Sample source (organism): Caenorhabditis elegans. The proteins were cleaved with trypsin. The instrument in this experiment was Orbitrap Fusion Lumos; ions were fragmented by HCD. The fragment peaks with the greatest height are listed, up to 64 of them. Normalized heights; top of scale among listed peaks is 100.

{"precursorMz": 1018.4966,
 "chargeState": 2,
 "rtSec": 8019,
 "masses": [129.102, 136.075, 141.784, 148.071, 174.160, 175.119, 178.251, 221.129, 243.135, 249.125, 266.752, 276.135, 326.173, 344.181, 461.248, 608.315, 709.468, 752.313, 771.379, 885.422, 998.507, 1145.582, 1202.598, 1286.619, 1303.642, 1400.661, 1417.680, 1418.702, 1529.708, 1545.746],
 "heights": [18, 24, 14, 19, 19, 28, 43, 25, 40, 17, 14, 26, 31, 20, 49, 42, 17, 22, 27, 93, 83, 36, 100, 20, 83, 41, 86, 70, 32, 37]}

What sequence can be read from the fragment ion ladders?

A neutral mass of 2034.979 Da follows from the precursor at m/z 1018.4966 with charge 2+.

y ions in order from the C-terminus, measured from water plus a proton (19.018):
y1 175.119: +156.101 = R
y(n) 461.248: +286.129 = a stretch of undetermined residues
y(n) 608.315: +147.067 = F
y(n) 771.379: +163.064 = Y
y(n) 885.422: +114.043 = N
y(n) 998.507: +113.085 = L/I
y(n) 1145.582: +147.075 = F
y(n) 1202.598: +57.016 = G
y(n) 1303.642: +101.044 = T
y(n) 1417.680: +114.038 = N
y(n) 1545.746: +128.066 = Q
MH+ exceeds the last y ion by 490.24, corresponding to a stretch of undetermined residues

In the b series, reading runs from the N-terminus and begins at a proton (1.007):
b2 243.135: +242.128 = a mass that would fit E + L/I, or K + N
b3 344.181: +101.046 = T

Across the two ladders, b 344.181 to the complement of y 1545.746: 147.07 = F

What the steps support is (242.128 Da)TFQNTGFLNYF(286.129 Da)R; they leave the rest open. Mass does not tell L from I, so L stands for either.

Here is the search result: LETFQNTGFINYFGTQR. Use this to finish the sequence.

LE accounts for the 242.128 gap (calc. 242.127).
GTQ accounts for the 286.129 gap (calc. 286.128).
Whole peptide: calculated 2034.980 Da, measured 2034.979.

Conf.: 99%
Labelled peaks: Y immonium = 136.075, y1 = 175.119, internal-TF-CO = 221.129, b2 = 243.135, internal-TF = 249.125, internal-FQ = 276.135, b3-H2O = 326.173, b3 = 344.181, y4 = 461.248, y5 = 608.315, y6 = 771.379, y7 = 885.422, y8 = 998.507, y9 = 1145.582, y10 = 1202.598, y11-NH3 = 1286.619, y11 = 1303.642, y12-NH3 = 1400.661, y12 = 1417.680, y13 = 1545.746